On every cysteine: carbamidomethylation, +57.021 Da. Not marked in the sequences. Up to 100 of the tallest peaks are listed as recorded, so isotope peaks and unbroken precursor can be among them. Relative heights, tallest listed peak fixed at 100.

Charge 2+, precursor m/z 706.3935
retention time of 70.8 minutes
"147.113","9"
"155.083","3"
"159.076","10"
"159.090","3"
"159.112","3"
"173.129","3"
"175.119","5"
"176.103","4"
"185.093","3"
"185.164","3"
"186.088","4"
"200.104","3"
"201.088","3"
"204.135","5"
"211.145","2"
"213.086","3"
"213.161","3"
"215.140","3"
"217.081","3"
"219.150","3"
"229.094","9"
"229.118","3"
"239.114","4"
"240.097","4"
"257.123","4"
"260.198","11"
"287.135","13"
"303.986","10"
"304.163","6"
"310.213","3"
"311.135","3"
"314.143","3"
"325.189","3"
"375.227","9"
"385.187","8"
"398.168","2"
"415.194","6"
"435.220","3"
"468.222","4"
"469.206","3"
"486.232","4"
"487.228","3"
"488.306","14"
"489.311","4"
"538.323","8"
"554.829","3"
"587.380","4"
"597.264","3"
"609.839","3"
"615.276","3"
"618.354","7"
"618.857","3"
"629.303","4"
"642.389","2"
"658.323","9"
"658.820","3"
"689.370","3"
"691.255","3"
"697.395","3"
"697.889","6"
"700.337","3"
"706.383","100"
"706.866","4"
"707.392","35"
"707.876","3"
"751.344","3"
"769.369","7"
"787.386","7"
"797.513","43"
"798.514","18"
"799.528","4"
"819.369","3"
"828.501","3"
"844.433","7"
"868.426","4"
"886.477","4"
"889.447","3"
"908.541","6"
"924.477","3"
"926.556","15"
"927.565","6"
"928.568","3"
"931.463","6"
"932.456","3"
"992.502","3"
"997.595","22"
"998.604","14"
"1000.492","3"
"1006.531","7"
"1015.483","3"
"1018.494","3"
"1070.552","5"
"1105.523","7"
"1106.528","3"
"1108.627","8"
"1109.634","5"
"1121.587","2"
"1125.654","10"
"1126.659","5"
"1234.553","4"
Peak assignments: 147.113 = y1, 159.076 = b2, 185.164 = int LV-CO, 186.088 = int GQ, 200.104 = int QA, 201.088 = int AE, 211.145 = int PL, 213.161 = int LV, 229.118 = int ID, 257.123 = int QQ, 260.198 = y2, 287.135 = b3, 310.213 = int PLV, 375.227 = y3, 385.187 = int GQQA, 398.168 = b4-NH3, 415.194 = b4, 468.222 = b5-H2O, 469.206 = b5-NH3, 486.232 = b5, 488.306 = y4, 489.311 = y4 isotope, 538.323 = int PLVID, 587.380 = y5, 597.264 = b6-H2O, 615.276 = b6, 618.354 = y11-H2O(2+), 618.857 = y11-H2O(2+) isotope, 697.395 = p-H2O(2+), 697.889 = p-NH3(2+), 797.513 = y7, 798.514 = y7 isotope, 908.541 = y8-H2O, 924.477 = b9, 926.556 = y8, 927.565 = y8 isotope, 928.568 = y8 2nd isotope, 997.595 = y9, 998.604 = y9 isotope, 1108.627 = y10-NH3, 1109.634 = y10-NH3 isotope, 1125.654 = y10, 1126.659 = y10 isotope
Top candidate: TGQQAEPLVIDLK, 0.99
Mods: none
Formula: C62H106N16O21
Calculated mass: 1410.7718 Da
Precursor mass error: +0.4 ppm
Share of listed intensity explained: 47%
Protein: DAB adaptor protein 2 (DAB2, F1N371)
Protein positions: 151-163
Probable second peptide in the scan: HTFSGVASVESSSGEAFHVGK (3+, m/z 707.34): 204.135 = y2, 239.114 = b2, 629.303 = b6, 844.433 = y8, 931.463 = y9, 1015.483 = b10, 1018.494 = y10, 1105.523 = y11

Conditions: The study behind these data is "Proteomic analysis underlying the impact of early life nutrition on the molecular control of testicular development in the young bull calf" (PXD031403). Sampled organism(s): Bos taurus. Sample details: material: testes parenchyma. The proteins underwent trypsin digestion. Tandem mass spectra were obtained on Q Exactive by means of HCD fragmentation.